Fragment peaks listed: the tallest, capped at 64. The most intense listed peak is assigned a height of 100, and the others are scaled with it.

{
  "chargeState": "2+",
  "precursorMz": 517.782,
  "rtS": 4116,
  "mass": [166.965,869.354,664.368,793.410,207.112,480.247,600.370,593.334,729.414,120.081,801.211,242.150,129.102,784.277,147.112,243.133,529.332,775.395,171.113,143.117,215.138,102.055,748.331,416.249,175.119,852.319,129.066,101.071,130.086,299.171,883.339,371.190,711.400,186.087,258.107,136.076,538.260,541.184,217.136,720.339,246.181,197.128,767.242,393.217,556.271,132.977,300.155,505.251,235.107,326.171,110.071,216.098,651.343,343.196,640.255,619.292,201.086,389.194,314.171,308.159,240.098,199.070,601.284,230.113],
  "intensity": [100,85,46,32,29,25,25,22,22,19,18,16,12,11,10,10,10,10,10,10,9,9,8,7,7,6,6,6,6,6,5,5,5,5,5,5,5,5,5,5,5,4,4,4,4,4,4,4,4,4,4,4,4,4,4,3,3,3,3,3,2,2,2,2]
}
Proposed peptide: AGLEALSM(+15.99)VK (secure, 99%)
PTMs: oxidation on M8
Formula: C44H79N11O15S
Calculated mass: 1033.5478 Da
Intensity explained: 40%
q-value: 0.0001
Source protein: PTS system, trehalose-specific IIBC component (VC_0910, Q9KTJ2)
Protein positions: 49-58
Ion assignments:
ion	m/z
a2	101.071
immonium E	102.055
b2	129.066
y1-18	129.102
y1-17	130.086
y1	147.112
b3	242.150
y2	246.181
internal-GLE	300.155
internal-LEA	314.171
a4	343.196
b4	371.190
y3	393.217
y4-64	416.249
y4	480.247
y5-64	529.332
y5	593.334
y6-64	600.370
y6	664.368
y7-64	729.414
y7-18	775.395
y7	793.410

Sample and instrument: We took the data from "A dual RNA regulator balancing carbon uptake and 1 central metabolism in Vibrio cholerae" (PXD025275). The material is from Vibrio cholerae O1 biovar El Tor str. N16961. Sample conditions: material: cell lysate immunoprecipitate; genotype: wild type with empty vector control; treatment: anti-FLAG pull-down; medium: LB; time: mid-log phase. The proteins underwent trypsin digestion. Mass spectrometer Q Exactive Plus, fragmentation HCD.